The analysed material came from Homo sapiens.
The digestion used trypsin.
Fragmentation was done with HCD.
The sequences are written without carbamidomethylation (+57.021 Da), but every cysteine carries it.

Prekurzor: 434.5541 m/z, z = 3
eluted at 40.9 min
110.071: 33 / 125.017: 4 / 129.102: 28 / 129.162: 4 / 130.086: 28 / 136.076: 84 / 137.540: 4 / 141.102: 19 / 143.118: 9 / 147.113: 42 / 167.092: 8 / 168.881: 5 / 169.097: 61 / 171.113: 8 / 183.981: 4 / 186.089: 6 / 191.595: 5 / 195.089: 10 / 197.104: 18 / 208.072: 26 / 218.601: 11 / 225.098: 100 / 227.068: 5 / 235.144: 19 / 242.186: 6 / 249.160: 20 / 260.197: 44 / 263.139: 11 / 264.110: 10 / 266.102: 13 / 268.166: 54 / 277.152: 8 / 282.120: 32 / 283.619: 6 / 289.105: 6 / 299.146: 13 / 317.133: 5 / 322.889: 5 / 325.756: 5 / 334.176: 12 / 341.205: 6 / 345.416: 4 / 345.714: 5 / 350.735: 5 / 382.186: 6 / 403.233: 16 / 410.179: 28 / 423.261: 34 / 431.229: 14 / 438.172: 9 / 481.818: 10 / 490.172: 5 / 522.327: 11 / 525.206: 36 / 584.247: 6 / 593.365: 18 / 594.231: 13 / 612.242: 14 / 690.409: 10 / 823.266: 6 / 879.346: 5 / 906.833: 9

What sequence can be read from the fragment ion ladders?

The precursor ion (m/z 434.5541, charge 3+) has a neutral mass of 1300.640 Da.

y fragments, read from the C-terminus, starting with one water and one proton (19.018):
y1 147.113: +128.095 = K
y2 260.197: +113.084 = L/I
y3 423.261: +163.064 = Y
y4 522.327: +99.066 = V
y5 593.365: +71.038 = A
Taking the last y ion from MH+ leaves 708.28 = a gap that this step does not resolve

Reading from the N-terminal end, the b series starts at a proton (1.007):
b2 225.098: +224.091 = a gap consistent with H + S
b3 282.120: +57.022 = G
b4 410.179: +128.059 = Q
b5 525.206: +115.027 = D
b6 612.242: +87.036 = S

Given the precursor mass, the b ion at 612.242 and the y ion at 593.365 break bonds that are 97.05 apart: P

Result: <gap 224.091>GQDSPAVYLK, incomplete where a mass is shown. Leu and Ile weigh the same, so both are written L.

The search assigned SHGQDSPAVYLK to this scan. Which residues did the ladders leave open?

SH weighs 224.091, for the gap of 224.091.
Calculated mass 1300.641 Da; observed 1300.640 Da.

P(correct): 0.99
Fragment ions: 110.07 imm(H), 129.10 y1-H2O, 130.09 y1-NH3, 136.08 imm(Y), 141.10 int. PA-CO, 143.12 int. AV-CO, 147.11 y1, 167.09 int. HG-CO, 169.10 int. PA, 171.11 int. AV, 186.09 int. GQ, 195.09 int. HG, 197.10 a2, 225.10 b2, 235.14 int. VY-CO, 242.19 y2-H2O, 260.20 y2, 263.14 int. VY, 264.11 b3-H2O, 268.17 int. PAV, 282.12 b3, 334.18 int. AVY, 345.71 y6^2, 382.19 a4, 410.18 b4, 423.26 y3, 431.23 int. PAVY, 438.17 int. HGQD, 522.33 y4, 525.21 b5, 584.25 a6, 593.37 y5, 594.23 b6-H2O, 612.24 b6